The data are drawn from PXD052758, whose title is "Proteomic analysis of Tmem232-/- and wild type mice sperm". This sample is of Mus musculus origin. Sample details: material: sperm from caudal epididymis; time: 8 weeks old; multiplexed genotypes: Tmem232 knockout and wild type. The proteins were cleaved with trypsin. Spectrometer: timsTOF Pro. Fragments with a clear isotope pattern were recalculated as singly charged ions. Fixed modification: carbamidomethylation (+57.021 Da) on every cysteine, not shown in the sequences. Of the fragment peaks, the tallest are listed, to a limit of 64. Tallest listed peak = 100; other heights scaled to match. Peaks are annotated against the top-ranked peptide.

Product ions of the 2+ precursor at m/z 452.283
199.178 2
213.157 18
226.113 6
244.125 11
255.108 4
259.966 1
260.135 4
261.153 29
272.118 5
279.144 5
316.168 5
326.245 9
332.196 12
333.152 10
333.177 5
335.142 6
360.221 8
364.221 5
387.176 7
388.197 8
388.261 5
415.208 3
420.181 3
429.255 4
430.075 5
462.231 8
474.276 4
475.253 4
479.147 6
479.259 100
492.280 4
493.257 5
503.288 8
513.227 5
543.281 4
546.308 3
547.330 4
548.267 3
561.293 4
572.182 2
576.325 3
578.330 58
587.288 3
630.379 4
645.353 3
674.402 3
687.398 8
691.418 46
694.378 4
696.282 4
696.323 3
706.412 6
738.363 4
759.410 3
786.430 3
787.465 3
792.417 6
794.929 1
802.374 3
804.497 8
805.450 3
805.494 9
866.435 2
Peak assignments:
- y4, 479.259
- y5, 578.330
- y6, 691.418
- y2, 261.153
- b2, 213.157
- y3, 332.196
- y2-17, 244.125
- b3, 326.245
- y7 13C, 805.494
- y7, 804.497
- y4-17, 462.231
- y5-17, 561.293
- y7-17, 787.465
Candidates: {"VLLVFANK": "secure, 99%"}
PTMs: none; Chemical formula: C44H74N10O10; Backbone bonds with an ion: 6 of 7; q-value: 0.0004; Precursor neutral mass: 902.551 Da